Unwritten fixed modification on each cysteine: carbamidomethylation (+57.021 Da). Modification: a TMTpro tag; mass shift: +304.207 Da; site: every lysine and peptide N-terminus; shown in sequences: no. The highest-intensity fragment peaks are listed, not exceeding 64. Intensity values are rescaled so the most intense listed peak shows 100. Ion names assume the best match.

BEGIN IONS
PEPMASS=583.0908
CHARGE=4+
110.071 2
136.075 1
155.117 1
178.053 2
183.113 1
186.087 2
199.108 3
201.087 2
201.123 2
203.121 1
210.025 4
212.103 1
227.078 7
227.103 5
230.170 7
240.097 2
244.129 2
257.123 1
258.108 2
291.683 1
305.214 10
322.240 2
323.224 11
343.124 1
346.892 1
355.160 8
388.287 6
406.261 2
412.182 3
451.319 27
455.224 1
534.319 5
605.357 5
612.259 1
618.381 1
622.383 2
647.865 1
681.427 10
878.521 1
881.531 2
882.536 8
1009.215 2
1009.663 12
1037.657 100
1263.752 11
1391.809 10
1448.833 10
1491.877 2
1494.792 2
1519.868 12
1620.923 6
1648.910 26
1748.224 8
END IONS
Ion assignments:
451.319,y1 +K
291.683,y2++ +M
681.427,y3 +V
406.261,b1 +T
534.319,b2 +Q
605.357,b3 +A
1037.657,b4 +K
1263.752,b6 +PE
1391.809,b7 +Q
1448.833,b8 +G
1519.868,b9 +A
1648.910,b10 +E
1009.663,a4
1491.877,a9
1620.923,a10
186.087,int(QG)
199.108,int(PE-CO)
201.087,int(AE)
227.103,int(PE)
240.097,int(EQ-H2O)
257.123,int(QGA)
258.108,int(EQ)
355.160,int(PEQ)
412.182,int(PEQG)
612.259,int(PEQGAE)
305.214,whole tag
First choice: TQAKPEQGAEVMK [very high]
Chemical formula: C83[13C]21H176N20[15N]6O30S
Calculated mass: 2328.3293 Da
Mass error: +2.1 ppm
Intensity explained: 78%
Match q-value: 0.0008
Residues the ladder does not order: P5-E6

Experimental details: Proteins were cut into peptides with trypsin. The data come from Orbitrap Exploris 480. Fragments with a clear isotope pattern were recalculated as singly charged ions.